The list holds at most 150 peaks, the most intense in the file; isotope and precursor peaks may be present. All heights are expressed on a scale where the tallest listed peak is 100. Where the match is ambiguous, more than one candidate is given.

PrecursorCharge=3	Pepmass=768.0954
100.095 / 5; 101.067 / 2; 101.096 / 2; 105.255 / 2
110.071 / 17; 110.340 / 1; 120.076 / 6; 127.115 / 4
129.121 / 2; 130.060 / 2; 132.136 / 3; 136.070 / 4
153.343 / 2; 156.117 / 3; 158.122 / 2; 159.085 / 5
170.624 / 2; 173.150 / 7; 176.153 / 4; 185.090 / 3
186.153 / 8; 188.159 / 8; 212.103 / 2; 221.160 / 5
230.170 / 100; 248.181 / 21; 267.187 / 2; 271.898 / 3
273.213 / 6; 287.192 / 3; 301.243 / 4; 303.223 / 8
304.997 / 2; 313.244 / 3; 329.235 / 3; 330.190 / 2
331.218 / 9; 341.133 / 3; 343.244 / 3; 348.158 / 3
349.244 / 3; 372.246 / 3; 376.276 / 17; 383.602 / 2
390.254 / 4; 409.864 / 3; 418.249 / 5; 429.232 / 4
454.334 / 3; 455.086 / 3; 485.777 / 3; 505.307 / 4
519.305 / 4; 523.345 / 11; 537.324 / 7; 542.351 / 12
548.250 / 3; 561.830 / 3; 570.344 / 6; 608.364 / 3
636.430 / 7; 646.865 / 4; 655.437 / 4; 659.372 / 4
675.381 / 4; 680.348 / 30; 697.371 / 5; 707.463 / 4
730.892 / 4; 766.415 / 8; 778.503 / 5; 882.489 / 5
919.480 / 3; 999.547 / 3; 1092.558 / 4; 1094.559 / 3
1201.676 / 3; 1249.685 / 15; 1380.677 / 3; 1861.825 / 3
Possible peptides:
1. [+229.1629]-TSFDK[+229.1629]PDQM[+15.9949]AALFK[+229.1629] (secure)
Modified residues: a TMT 6/10/11-plex tag on the N-terminus, a TMT 6/10/11-plex tag on K5, oxidation on M9 and a TMT 6/10/11-plex tag on K14; Monoisotopic mass: 2301.2647 Da; Precursor error: -0.2 ppm; Explained intensity: 47%; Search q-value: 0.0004; Observed mass: 2301.264 Da; Residues whose order the peaks leave open: F3-D4, P6-D7, Q8-M9
Matched peaks:
y1 +K[+229.1629] 376.276
y2 +F 523.345
y3 +L 636.430
y4 +A 707.463
y5 +A 778.503
b1 +[+229.1629]-T 331.218
b2 +S 418.249
b4 +FD 680.348
b5++ +K[+229.1629] 519.305
b7 +PD 1249.685
y9-CH4SO 1201.676
a1 303.223
a2 390.254
a3 537.324
internal DK[+229.1629]P 570.344
tag ion 230.170

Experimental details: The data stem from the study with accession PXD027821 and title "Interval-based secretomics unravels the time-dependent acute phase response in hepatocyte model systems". Source species: Homo sapiens. Peptides were generated by digestion with trypsin. The peptides were measured on Q Exactive.